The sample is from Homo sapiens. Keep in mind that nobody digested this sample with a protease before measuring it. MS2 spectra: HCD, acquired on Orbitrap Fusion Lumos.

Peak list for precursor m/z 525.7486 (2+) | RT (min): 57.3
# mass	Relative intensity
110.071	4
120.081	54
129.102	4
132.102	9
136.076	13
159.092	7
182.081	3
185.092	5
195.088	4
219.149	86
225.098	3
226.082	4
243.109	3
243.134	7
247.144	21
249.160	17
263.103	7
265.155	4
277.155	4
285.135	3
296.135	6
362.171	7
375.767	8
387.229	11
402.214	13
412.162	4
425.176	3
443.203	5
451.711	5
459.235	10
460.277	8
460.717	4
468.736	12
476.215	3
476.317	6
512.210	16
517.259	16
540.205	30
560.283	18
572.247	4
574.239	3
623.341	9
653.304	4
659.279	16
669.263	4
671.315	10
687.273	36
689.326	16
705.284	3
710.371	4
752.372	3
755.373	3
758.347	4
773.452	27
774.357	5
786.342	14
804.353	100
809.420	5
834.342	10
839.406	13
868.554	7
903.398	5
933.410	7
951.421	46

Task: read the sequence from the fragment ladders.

Neutral precursor mass: 1049.483 Da, from m/z 525.7486 at charge 2+.

Start at 19.018 (water plus a proton) and follow the y series from the C-terminus:
y2 265.155: +246.137 = possibly F + V
y3 402.214: +137.059 = H
y4 459.235: +57.021 = G
y5 560.283: +101.048 = T
y6 689.326: +129.043 = E
y7 804.353: +115.027 = D
y8 951.421: +147.068 = F
Delta mass, final y ion to intact peptide (MH+): 99.07 = V

b ladder as read from the N-terminus, with a proton (1.007) as the base:
b2 247.144: +246.137 = possibly F + V
b3 362.171: +115.027 = D
b? 786.342: +424.171 = a gap that this step does not resolve
b? 933.410: +147.068 = F
MH+ - H2O - last b ion: 99.07 = V

The matching peptide is VFDETGHFV; 1049.482 Da is its calculated mass.

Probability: 99%
Marked peaks: 110.071 is imm. H, 120.081 is imm. F, 195.088 is int GH, 219.149 is a2, 247.144 is b2, 263.103 is int FD, 265.155 is y2, 285.135 is int HF, 296.135 is int TGH, 362.171 is b3, 402.214 is y3, 425.176 is int ETGH, 443.203 is int TGHF, 459.235 is y4, 476.215 is y8^2, 560.283 is y5, 671.315 is y6-H2O, 689.326 is y6, 758.347 is a7, 786.342 is b7, 804.353 is y7, 933.410 is b8, 951.421 is y8